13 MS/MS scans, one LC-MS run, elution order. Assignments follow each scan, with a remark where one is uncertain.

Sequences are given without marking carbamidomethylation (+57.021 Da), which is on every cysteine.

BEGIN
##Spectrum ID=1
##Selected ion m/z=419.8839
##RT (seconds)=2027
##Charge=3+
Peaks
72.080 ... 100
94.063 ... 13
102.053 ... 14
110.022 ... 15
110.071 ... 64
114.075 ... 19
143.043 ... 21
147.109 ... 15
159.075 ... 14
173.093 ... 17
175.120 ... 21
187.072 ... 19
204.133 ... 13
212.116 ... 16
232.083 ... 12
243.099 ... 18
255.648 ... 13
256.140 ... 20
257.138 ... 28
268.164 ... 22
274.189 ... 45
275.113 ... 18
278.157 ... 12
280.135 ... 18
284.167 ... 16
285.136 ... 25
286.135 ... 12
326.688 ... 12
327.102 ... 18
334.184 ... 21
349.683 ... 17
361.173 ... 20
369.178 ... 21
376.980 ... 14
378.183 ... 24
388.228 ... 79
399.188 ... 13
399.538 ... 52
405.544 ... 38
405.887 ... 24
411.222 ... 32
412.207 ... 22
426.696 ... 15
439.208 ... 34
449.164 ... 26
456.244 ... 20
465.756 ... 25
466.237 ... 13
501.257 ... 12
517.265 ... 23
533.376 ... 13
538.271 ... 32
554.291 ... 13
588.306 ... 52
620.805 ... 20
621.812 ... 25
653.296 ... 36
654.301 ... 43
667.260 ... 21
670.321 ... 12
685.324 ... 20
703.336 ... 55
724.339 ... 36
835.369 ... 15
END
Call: HFK[Carbamyl]VDAENVR
Reliability: 85%
Elemental formula: C54H84N18O17
From protein: Large ribosomal subunit protein eL31 (rpl31R, I3R0V9)
Fragment matches: 72.080: V immonium, 110.071: H immonium, 159.075: DA-CO internal, 175.120: y1, 187.072: DA internal, 257.138: a2, 274.189: y2, 278.157: b4++, 285.136: b2, 388.228: y3, 426.696: b7-H2O++, 439.208: b3-NH3, 456.244: b3, 517.265: y4, 538.271: b4-NH3, 588.306: y5, 653.296: b5-NH3, 670.321: b5, 685.324: y6-H2O, 703.336: y6, 724.339: b6-NH3

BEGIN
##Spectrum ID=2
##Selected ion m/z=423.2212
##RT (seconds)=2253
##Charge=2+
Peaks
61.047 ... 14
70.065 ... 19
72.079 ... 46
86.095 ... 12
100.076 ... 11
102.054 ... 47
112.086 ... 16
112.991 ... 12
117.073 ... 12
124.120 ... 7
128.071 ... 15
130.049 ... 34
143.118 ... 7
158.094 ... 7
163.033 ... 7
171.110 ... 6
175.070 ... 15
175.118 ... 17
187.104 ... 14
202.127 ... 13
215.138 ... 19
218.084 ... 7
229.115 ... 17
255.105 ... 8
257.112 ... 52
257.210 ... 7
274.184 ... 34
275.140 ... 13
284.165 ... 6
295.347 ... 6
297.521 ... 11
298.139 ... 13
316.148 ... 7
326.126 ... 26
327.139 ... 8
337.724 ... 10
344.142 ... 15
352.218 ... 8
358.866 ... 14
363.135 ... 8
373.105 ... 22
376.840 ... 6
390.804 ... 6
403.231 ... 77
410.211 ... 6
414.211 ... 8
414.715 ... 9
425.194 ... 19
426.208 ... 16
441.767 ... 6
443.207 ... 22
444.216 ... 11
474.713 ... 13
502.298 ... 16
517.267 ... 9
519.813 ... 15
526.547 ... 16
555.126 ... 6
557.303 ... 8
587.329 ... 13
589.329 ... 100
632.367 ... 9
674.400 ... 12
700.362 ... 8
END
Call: [Formyl]-VESVEVR
Reliability: 85%
Elemental formula: C35H60N10O14
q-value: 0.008
From protein: Phosphoesterase (hflC, I3R2N0)
Fragment matches: 72.079: V immonium, 100.076: a1, 102.054: E immonium, 112.086: R-NH3 immonium, 128.071: b1, 158.094: y1-NH3, 175.118: y1, 229.115: a2, 257.112: b2, 274.184: y2, 316.148: a3, 344.142: b3, 403.231: y3, 414.211: precursor-H2O++, 414.715: precursor-NH3++, 443.207: b4, 502.298: y4, 589.329: y5, 700.362: y6-H2O

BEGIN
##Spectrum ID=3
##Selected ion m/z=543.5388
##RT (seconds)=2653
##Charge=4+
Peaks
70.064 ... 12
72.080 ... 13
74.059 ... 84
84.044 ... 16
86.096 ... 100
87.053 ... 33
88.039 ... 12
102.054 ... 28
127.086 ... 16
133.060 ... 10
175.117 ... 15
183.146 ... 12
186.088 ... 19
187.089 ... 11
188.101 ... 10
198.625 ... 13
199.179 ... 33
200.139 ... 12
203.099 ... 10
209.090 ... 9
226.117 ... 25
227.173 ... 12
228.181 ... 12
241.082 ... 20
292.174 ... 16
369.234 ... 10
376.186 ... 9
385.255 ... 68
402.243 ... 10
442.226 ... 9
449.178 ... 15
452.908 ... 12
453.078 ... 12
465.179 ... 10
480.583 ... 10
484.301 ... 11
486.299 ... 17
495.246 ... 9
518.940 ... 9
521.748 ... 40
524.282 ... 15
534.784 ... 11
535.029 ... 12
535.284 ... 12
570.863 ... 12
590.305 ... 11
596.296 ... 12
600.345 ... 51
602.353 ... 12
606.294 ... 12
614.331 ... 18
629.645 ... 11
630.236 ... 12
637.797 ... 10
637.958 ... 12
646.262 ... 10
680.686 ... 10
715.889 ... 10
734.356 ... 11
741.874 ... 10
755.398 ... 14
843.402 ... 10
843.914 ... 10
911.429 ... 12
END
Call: unknown

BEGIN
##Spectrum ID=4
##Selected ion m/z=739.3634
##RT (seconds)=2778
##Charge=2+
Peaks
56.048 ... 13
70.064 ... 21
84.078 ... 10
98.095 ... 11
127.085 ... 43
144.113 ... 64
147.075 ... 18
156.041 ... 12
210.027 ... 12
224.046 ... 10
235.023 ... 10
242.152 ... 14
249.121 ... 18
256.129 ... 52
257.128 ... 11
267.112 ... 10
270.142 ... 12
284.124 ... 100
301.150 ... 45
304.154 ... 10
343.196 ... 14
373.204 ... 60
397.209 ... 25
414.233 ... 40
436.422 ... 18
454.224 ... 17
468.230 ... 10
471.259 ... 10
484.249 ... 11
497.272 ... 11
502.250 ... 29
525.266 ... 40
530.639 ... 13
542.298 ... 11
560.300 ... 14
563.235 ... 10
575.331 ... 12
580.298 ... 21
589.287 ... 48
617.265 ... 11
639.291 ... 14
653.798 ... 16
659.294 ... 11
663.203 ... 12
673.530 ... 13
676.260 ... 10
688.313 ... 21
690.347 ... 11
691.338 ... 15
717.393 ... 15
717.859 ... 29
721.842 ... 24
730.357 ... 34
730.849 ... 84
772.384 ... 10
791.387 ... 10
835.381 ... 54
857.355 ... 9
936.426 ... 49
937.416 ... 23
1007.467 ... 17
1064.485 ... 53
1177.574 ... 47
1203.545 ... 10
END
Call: K[Carbamyl]ELGATFADEPEK
Reliability: 90%
Elemental formula: C64H100N16O24
From protein: Small ribosomal subunit protein eS1 (rps3AR, I3R3R3)
Fragment matches: 70.064: P immonium, 144.113: a1, 249.121: TF internal, 284.124: b2-NH3, 301.150: b2, 343.196: LGAT internal, 373.204: y3, 397.209: b3-NH3, 414.233: b3, 454.224: b4-NH3, 471.259: b4, 502.250: y4, 525.266: b5-NH3, 542.298: b5, 589.287: y11++, 688.313: y6, 730.357: precursor-H2O++, 730.849: precursor-NH3++, 835.381: y7, 936.426: y8, 1007.467: y9, 1064.485: y10, 1177.574: y11

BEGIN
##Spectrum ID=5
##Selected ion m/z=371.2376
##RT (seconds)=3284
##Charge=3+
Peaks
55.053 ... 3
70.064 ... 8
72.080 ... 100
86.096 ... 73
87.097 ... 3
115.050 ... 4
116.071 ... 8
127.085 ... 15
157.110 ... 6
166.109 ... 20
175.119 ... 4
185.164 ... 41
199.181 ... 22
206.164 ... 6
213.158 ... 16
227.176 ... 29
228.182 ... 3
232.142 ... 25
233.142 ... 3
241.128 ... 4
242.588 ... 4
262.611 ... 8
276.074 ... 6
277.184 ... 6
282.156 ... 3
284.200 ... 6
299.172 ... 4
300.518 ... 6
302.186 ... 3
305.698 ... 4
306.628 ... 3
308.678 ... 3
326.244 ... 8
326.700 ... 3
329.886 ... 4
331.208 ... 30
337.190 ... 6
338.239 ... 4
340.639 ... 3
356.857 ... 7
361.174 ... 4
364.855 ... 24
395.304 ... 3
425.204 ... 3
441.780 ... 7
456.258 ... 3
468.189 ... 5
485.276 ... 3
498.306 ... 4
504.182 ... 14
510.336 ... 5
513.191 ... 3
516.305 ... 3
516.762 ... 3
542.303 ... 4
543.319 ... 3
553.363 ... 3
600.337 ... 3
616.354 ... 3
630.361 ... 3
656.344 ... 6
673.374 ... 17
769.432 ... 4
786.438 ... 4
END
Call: VLIIGGGK[Carbamyl]VGR
Reliability: 90%
Elemental formula: C49H90N16O13
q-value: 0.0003
From protein: NAD-dependent epimerase/dehydratase family protein (kefC, I3R641)
Fragment matches: 72.080: V immonium, 86.096: L/I immonium, 115.050: GG internal, 157.110: y1-H2O, 166.109: y3++, 175.119: y1, 185.164: a2, 199.181: LI-CO internal, 213.158: b2, 227.176: LI internal, 228.182: LI internal isotope, 232.142: y2, 300.518: y9+++, 308.678: y6++, 326.244: b3, 331.208: y3, 337.190: y7++, 485.276: y4-NH3, 498.306: y10-NH3++, 542.303: y5-NH3, 553.363: b6, 616.354: y6, 656.344: y7-NH3, 673.374: y7, 769.432: y8-NH3

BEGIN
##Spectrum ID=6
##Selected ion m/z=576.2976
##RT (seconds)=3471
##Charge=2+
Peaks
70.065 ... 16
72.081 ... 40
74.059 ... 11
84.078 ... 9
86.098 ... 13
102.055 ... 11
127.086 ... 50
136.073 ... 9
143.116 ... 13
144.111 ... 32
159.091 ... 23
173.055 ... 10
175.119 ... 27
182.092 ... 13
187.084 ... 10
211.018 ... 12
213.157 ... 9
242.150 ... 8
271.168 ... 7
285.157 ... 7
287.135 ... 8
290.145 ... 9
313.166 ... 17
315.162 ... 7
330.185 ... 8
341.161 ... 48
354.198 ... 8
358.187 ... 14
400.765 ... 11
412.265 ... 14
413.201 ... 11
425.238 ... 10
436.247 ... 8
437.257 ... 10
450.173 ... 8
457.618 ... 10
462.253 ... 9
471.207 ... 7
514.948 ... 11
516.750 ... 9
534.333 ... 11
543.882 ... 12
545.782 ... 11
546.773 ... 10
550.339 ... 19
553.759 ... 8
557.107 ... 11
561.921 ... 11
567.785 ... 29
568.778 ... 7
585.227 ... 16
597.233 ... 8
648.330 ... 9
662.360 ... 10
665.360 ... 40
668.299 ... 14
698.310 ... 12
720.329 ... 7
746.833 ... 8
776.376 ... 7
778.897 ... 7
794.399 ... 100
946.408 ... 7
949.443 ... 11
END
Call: K[Carbamyl]WEDLYVR
Reliability: 90%
Elemental formula: C53H78N14O15
From protein: Uncharacterized protein (HFX_0813, I3R2S5)
Fragment matches: 72.081: V immonium, 86.098: L/I immonium, 102.055: E immonium, 136.073: Y immonium, 144.111: a1, 159.091: W immonium, 175.119: y1, 341.161: b2-NH3, 358.187: b2, 437.257: y3, 550.339: y4, 567.785: precursor-NH3++, 585.227: b4-NH3, 648.330: y5-NH3, 665.360: y5, 698.310: b5-NH3, 794.399: y6

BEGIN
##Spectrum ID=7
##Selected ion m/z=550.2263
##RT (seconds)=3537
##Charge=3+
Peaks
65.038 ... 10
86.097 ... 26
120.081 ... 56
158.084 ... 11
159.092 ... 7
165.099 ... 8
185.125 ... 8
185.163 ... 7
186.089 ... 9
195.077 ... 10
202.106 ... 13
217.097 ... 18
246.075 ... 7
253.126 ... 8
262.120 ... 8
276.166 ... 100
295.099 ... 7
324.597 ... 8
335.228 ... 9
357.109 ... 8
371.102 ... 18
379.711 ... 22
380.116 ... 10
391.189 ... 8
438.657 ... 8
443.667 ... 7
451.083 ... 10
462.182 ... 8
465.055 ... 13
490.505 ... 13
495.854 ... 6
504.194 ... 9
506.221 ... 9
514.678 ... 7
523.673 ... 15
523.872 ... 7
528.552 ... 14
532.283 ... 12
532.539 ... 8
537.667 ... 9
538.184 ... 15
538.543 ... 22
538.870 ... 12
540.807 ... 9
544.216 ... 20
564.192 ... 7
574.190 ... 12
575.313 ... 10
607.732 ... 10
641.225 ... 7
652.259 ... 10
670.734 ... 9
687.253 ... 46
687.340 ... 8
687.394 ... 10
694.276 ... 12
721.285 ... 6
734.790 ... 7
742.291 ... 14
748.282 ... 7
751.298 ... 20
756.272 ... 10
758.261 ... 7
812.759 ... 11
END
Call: FNGDTGEWEALDTR and a calcium ion in place of two protons (+37.947 Da), position not fixed by the fragments
Reliability: 90%
Fragment matches: 86.097: L/I immonium, 120.081: F immonium, 159.092: W immonium, 262.120: b2, 276.166: y2, 391.189: y3, 544.216: precursor-H2O+++, 575.313: y5, 694.276: y12++, 721.285: b7, 742.291: y6, 751.298: y13++

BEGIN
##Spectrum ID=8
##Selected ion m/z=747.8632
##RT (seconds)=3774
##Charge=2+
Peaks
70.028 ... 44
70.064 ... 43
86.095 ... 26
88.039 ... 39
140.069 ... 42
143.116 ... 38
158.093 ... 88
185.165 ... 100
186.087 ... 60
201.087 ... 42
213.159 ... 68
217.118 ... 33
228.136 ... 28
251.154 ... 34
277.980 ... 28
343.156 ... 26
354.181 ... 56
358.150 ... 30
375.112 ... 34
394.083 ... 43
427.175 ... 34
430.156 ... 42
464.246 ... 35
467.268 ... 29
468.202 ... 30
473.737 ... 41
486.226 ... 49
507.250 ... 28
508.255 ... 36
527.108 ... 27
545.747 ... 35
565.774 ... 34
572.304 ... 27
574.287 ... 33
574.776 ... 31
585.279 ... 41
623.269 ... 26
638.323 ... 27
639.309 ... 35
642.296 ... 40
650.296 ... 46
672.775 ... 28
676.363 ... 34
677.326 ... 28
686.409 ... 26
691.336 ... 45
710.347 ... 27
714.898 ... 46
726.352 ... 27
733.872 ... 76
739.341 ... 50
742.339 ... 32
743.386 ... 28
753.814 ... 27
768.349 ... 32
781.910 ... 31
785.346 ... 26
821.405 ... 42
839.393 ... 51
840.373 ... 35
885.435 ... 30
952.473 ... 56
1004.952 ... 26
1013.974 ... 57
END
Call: NAEDLLEQDIHPT
Reliability: 90%
Elemental formula: C63H99N17O25
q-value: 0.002
Fragment matches: 70.064: P immonium, 86.095: L/I immonium, 88.039: D immonium, 158.093: a2, 186.087: b2, 217.118: y2, 354.181: y3, 430.156: b4, 467.268: y4, 638.323: b6-H2O, 639.309: b6-NH3, 710.347: y6, 739.341: precursor-NH3++, 768.349: b7-NH3, 839.393: y7, 952.473: y8

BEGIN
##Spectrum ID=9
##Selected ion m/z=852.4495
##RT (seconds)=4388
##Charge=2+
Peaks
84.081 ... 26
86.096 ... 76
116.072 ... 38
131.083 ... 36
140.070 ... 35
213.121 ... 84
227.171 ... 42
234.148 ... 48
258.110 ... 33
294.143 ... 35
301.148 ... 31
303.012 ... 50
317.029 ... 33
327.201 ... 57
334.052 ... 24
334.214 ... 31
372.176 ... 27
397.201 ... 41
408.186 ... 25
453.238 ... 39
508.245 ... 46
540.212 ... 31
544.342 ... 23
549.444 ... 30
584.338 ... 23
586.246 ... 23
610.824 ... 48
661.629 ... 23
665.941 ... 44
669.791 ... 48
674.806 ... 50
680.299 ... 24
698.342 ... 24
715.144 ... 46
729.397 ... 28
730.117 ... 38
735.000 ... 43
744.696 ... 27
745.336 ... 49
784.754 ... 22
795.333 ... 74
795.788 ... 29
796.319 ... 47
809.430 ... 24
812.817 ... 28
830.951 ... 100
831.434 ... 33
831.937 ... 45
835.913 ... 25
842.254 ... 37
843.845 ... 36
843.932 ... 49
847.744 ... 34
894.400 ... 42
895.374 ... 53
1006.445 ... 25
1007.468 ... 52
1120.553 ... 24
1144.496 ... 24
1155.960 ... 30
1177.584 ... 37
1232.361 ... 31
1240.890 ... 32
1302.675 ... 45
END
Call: LIEK[Carbamyl]GILVDGDEGFR
Reliability: 90%
Elemental formula: C75H122N20O25
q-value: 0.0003
From protein: DUF106 domain-containing protein (HFX_2509, I3R7I1)
Fragment matches: 86.096: L/I immonium, 227.171: b2, 508.245: y4, 584.338: b5, 680.299: y6, 795.333: y7, 843.932: precursor-NH3++, 894.400: y8, 1007.468: y9, 1120.553: y10, 1177.584: y11

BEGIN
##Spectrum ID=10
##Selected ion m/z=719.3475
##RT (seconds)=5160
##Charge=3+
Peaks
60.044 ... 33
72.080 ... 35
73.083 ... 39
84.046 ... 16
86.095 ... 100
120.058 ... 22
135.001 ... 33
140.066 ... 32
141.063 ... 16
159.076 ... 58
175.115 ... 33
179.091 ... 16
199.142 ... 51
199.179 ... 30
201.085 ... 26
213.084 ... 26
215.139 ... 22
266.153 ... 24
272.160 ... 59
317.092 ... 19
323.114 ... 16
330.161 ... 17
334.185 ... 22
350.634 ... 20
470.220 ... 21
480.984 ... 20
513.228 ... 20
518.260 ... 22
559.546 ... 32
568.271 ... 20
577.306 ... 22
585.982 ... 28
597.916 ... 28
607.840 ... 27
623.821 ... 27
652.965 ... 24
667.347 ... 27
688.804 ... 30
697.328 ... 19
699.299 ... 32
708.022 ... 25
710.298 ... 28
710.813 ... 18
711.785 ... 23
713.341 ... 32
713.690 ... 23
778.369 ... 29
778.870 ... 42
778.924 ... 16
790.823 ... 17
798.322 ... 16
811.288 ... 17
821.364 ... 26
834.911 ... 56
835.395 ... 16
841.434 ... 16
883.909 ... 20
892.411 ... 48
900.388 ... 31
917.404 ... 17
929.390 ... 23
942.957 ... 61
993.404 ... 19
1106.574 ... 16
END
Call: SALTDLGLTAEAVATDSNATGR, carrying a sodium ion in place of a proton (+21.982 Da) at an undetermined site
Reliability: 40%
Fragment matches: 60.044: a1, 72.080: V immonium, 86.095: L/I immonium, 159.076: b2, 272.160: b3, 470.220: b5-H2O, 778.369: y16++, 778.870: y16++ isotope, 834.911: y17++, 883.909: y18-NH3++, 892.411: y9, 942.957: y19++

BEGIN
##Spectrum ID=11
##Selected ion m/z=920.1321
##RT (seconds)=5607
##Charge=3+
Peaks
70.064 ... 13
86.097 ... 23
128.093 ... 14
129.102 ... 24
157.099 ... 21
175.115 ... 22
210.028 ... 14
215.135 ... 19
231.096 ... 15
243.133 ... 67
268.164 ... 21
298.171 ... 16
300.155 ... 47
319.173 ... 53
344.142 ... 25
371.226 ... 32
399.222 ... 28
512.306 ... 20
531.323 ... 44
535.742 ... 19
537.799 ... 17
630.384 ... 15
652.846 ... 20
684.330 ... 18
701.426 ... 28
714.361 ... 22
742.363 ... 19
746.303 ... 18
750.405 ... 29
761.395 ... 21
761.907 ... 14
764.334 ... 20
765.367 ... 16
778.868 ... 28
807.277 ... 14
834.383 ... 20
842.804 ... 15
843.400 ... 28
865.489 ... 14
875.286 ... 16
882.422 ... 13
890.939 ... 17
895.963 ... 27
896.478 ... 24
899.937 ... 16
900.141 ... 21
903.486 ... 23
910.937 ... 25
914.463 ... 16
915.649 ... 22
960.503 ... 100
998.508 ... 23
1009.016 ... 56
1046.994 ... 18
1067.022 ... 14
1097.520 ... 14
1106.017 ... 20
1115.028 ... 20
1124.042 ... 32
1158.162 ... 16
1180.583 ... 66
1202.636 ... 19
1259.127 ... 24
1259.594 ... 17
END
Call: IEGVLDDPEPTAPVTELGDSAVVLSGR with a sodium ion in place of a proton (+21.982 Da); the site is not settled
Reliability: 90%
From protein: Mechanosensitive ion channel family protein (BM92_12150, M0IVM7)
Fragment matches: 70.064: P immonium, 86.097: L/I immonium, 215.135: a2, 231.096: TE internal, 243.133: b2, 268.164: APV internal, 300.155: b3, 319.173: y3, 344.142: LDD internal, 371.226: a4, 399.222: b4, 512.306: b5, 531.323: y5, 630.384: y6, 701.426: y7, 714.361: a7, 742.363: b7, 750.405: y15++, 903.486: y9, 914.463: precursor-NH3+++, 960.503: y10, 1009.016: y20++, 1115.028: y22-H2O++, 1124.042: y22++, 1180.583: y23++, 1202.636: y12, 1259.594: b12

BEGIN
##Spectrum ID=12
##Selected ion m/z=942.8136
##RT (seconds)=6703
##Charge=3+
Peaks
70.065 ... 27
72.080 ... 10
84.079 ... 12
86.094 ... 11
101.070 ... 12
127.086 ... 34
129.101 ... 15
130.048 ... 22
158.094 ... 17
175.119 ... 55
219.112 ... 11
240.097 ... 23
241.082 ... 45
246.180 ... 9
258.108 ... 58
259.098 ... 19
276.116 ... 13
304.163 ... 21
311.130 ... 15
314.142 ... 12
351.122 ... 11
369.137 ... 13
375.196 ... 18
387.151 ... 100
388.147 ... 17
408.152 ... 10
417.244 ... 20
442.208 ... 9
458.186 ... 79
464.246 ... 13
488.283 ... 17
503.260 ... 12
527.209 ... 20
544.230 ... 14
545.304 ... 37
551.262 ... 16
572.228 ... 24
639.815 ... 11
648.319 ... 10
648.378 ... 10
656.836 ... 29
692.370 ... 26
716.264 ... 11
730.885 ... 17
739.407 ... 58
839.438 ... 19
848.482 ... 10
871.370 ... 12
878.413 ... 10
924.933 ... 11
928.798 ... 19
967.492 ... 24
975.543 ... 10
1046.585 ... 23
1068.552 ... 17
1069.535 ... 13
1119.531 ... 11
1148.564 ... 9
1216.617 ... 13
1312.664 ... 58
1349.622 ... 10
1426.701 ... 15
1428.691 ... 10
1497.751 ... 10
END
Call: FAIGVDSDQSVTEPK[Carbamyl]YADVILASMVK
Reliability: 40%
Fragment matches: 70.065: P immonium, 72.080: V immonium, 86.094: L/I immonium, 101.070: Q immonium, 129.101: y1-H2O, 219.112: b2, 246.180: y2, 464.246: y4, 488.283: b5, 648.378: y6, 730.885: y13-NH3++, 739.407: y13++, 975.543: y9, 1046.585: y10, 1119.531: b11, 1216.617: b23-H2O++, 1349.622: b13

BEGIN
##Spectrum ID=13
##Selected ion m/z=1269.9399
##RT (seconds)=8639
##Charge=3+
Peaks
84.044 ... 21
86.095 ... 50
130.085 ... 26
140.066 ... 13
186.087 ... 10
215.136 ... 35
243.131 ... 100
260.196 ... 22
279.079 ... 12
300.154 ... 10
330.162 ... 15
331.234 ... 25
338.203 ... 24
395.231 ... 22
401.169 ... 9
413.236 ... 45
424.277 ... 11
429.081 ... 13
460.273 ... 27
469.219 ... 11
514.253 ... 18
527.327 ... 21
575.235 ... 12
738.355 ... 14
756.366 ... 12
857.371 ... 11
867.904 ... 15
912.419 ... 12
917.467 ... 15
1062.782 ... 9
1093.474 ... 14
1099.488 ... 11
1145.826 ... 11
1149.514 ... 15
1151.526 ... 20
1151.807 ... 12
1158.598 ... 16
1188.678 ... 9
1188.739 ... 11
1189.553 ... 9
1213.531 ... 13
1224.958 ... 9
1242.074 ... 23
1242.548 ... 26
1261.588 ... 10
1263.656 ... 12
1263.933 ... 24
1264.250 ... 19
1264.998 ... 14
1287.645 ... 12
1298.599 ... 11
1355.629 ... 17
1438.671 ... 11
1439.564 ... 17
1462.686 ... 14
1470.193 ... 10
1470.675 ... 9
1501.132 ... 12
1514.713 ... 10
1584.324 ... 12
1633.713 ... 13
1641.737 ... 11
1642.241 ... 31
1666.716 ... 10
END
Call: ELLGLDDIDDILGQIDEAAEM[Oxidation]NVEQLEQEAEAIK and a sodium ion in place of a proton (+21.982 Da), position not fixed by the fragments
Reliability: 40%
Fragment matches: 84.044: E-H2O immonium, 86.095: L/I immonium, 130.085: y1-NH3, 186.087: GQ internal, 215.136: a2, 243.131: b2, 260.196: y2, 331.234: y3, 338.203: b3-H2O, 395.231: b4-H2O, 413.236: b4, 460.273: y4, 738.355: b7-H2O, 756.366: b7, 917.467: y8, 1149.514: y20++, 1151.526: y31+++, 1158.598: y10, 1213.531: y21++, 1242.074: y22++, 1263.933: precursor-H2O+++, 1264.250: precursor-NH3+++, 1287.645: y11, 1298.599: y23++, 1470.193: y26++, 1641.737: y29++, 1642.241: y29++ isotope

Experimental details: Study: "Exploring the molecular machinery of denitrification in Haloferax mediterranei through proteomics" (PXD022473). Organism: Haloferax mediterranei ATCC 33500. Membrane pellet solubilised with Triton X-100, enriched by DEAE-Sepharose then Q-Sepharose; TCA precipitation, reduction, alkylation, trypsin in-solution digestion, C18 desalting; Agilent 1290 LC with AdvanceBio peptide mapping column, 6550 QTOF, positive ESI, Auto MS/MS top 20. Sample conditions: strain: R-4 (ATCC 33500); material: membrane fraction (detergent micelles); genotype: wild type; treatment: anaerobic with 50 mM nitrate (denitrifying); time: 6 days anaerobic incubation; medium: 20% salt water with 0.5% yeast extract; extract: Triton X-100 solubilised membrane proteins; method: reversed-phase peptide LC, positive ESI QTOF, Auto MS/MS. Digestion: trypsin. Precursor fragmentation: CID.